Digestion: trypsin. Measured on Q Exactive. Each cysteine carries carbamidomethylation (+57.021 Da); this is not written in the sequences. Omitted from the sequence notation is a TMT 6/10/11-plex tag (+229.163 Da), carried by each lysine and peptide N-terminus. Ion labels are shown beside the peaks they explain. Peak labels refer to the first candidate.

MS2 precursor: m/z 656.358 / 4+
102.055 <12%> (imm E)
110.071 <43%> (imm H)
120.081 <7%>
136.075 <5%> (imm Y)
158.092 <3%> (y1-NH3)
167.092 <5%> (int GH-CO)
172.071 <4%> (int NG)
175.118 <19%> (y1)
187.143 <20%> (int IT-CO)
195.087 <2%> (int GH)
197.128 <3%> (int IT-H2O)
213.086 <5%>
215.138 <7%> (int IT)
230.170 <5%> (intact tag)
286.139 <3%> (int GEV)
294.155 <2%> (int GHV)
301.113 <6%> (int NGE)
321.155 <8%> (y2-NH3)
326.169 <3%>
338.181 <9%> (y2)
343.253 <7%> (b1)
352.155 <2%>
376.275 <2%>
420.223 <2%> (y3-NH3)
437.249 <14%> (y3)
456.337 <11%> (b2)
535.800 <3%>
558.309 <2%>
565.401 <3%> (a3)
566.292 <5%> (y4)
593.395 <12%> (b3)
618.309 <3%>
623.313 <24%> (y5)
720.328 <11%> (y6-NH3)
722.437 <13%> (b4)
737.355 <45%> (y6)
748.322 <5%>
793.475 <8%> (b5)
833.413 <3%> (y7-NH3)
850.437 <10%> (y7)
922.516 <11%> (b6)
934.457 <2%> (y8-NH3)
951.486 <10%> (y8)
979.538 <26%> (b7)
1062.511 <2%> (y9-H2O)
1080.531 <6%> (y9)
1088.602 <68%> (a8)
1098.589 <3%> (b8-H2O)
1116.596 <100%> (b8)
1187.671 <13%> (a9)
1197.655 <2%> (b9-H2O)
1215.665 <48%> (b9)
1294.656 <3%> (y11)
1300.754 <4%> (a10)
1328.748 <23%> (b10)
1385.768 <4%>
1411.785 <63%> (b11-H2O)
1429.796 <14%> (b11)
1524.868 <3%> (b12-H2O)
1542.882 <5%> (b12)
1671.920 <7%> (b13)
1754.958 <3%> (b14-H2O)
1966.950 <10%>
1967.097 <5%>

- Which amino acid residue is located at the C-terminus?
  R, that is, arginine.

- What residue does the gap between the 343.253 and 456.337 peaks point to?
  Taking the difference yields 113.084, in agreement with leucine or isoleucine (L/I), residue mass 113.084.

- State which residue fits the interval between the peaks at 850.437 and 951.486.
  Subtraction gives 101.049, which matches the residue mass of threonine (T) (101.048).

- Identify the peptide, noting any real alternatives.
  ILHEAEGHVITLETLNGEVYR
Match probability: 0.99